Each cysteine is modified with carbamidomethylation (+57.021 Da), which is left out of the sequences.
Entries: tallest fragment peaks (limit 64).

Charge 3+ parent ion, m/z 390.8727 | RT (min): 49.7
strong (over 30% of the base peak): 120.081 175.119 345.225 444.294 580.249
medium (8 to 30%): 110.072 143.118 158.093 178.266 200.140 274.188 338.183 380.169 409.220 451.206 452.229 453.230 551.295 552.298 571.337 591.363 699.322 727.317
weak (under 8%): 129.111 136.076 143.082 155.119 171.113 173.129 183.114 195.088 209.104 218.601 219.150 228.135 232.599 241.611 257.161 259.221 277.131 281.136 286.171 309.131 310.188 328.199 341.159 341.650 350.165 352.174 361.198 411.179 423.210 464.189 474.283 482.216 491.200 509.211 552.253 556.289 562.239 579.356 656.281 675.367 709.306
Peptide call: GGGHAAEFVAVR
Estimated confidence: 99%
Lower-ranked matches: nothing close
Modified residues: none
Theoretical neutral mass: 1169.5942 Da
Error: +1.8 ppm
Matched intensity: 64%
Taxon: Rhizobium etli
Order taken from the database: G1-H4
Ions assigned: imm. H = 110.072, imm. F = 120.081, int. AA = 143.082, int. VA-CO = 143.118, y(1)-NH3+ = 158.093, int. VA = 171.113, y(1)+ = 175.119, int. GH = 195.088, int. HA = 209.104, y(2)-NH3+ = 257.161, y(2)+ = 274.188, a(4)+ = 281.136, b(4)+ = 309.131, y(3)-NH3+ = 328.199, y(3)+ = 345.225, a(5)+ = 352.174, b(5)+ = 380.169, a(6)+ = 423.210, y(4)+ = 444.294, b(6)+ = 451.206, a(7)+ = 552.253, b(7)-H2O+ = 562.239, b(7)+ = 580.249, y(5)+ = 591.363, a(8)+ = 699.322, b(8)-H2O+ = 709.306, b(8)+ = 727.317

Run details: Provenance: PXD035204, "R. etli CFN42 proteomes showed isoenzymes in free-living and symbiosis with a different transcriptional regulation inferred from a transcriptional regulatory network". Sample source (organism): Rhizobium etli CFN 42. Proteins were proteolysed with trypsin. Peptides were fragmented with HCD and the spectra were recorded on LTQ.